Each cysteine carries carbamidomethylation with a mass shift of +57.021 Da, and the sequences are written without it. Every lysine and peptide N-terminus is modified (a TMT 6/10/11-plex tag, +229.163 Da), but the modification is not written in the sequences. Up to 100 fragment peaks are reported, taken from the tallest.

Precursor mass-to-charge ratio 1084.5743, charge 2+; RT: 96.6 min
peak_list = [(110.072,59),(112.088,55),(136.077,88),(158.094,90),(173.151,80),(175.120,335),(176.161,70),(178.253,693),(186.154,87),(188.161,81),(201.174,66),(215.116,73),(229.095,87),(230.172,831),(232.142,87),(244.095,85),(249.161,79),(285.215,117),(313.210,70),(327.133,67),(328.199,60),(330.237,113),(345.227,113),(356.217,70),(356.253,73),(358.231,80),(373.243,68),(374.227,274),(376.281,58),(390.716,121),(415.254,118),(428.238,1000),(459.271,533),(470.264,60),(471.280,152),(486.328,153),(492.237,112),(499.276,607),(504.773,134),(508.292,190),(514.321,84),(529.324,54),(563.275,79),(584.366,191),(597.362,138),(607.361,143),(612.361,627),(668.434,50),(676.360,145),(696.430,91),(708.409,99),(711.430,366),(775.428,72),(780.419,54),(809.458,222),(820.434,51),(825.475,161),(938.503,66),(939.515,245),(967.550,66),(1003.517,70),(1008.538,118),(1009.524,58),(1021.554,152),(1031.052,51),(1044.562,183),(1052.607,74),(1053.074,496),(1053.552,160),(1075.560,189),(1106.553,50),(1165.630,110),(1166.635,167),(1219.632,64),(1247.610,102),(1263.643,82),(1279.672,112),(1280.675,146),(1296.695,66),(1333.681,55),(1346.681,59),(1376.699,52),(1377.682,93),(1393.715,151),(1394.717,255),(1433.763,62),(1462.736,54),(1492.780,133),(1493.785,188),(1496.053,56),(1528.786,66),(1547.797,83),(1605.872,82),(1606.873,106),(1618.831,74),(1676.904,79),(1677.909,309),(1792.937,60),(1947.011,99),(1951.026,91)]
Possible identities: {"M(ox)DALVNNLNETTVYLGR": "very strong"}
Modified residues: oxidation on M1
Precursor mass error: +9.0 ppm
Explained intensity: 51%
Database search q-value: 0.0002
From protein: Chemotaxis protein CheA (Dhaf_4155, B8FTS1)
Position in protein: 375-391
Peak labels:
* 175.120 = y1
* 232.142 = y2
* 345.227 = y3
* 508.292 = y4
* 607.361 = y5
* 708.409 = y6
* 809.458 = y7
* 938.503 = y8
* 1165.630 = y10
* 1279.672 = y11
* 1393.715 = y12
* 1492.780 = y13
* 1605.872 = y14
* 1676.904 = y15
* 492.237 = b2
* 563.275 = b3
* 676.360 = b4
* 775.428 = b5
* 1003.517 = b7
* 158.094 = y1-17
* 215.116 = y2-17
* 328.199 = y3-17
* 1376.699 = y12-17
* 428.238 = b2-64
* 499.276 = b3-64
* 612.361 = b4-64
* 711.430 = b5-64
* 825.475 = b6-64
* 939.515 = b7-64
* 1052.607 = b8-64
* 1075.560 = prec-18^2
* 112.088 = immonium R-17
* 136.077 = immonium Y
* 230.172 = cleaved tag
* 1280.675 = y11+i
* 1394.717 = y12+i
* 1493.785 = y13+i
* 1606.873 = y14+i

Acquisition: organism=Desulfitobacterium hafniense DCB-2. Sample details: strain: DCB-2; material: cells; extract: OFF-Gel peptide fraction; fraction: 01. Proteolytic enzyme: trypsin. Tandem mass spectra were obtained on Orbitrap Fusion Lumos by means of HCD fragmentation.